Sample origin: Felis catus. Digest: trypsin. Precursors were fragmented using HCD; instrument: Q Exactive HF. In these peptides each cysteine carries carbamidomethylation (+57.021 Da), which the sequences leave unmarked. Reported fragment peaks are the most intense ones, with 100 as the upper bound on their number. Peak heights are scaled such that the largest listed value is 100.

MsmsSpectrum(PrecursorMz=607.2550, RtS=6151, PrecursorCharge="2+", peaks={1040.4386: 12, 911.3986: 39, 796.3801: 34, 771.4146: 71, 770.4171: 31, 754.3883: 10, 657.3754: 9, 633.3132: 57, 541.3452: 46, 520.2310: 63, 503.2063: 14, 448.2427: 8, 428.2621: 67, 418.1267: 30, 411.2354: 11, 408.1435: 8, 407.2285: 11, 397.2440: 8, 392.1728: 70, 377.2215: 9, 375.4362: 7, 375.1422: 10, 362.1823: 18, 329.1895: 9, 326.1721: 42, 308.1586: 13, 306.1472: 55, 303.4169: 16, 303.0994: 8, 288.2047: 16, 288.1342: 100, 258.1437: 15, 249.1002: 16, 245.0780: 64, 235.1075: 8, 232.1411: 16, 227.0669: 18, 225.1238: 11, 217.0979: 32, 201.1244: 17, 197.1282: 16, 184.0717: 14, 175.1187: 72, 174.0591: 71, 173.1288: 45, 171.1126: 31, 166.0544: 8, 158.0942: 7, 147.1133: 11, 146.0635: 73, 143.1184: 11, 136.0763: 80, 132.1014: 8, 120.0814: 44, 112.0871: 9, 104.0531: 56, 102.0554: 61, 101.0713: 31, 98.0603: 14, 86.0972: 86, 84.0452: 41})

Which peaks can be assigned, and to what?
| m/z | ion |
|---|---|
| 175.1187 | y_1 |
| 392.1728 | y_3 |
| 520.2310 | y_4 |
| 633.3132 | y_5 |
| 796.3801 | y_6 |
| 911.3986 | y_7 |
| 1040.4386 | y_8 |
| 174.0591 | b_1 |
| 303.0994 | b_2 |
| 418.1267 | b_3 |
| 158.0942 | y_1-NH3 |
| 375.1422 | y_3-NH3 |
| 503.2063 | y_4-NH3 |
| 146.0635 | a_1 |
| 227.0669 | int ED-H2O |
| 245.0780 | int ED |
| 84.0452 | immonium E-H2O |
| 86.0972 | immonium L/I |
| 101.0713 | immonium Q |
| 102.0554 | immonium E |
| 104.0531 | immonium M |
| 112.0871 | immonium R-NH3 |
| 136.0763 | immonium Y |

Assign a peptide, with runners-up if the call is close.
[Acetyl]-MEDYLQGCR
Chance of being right: 99%
Could also be: none found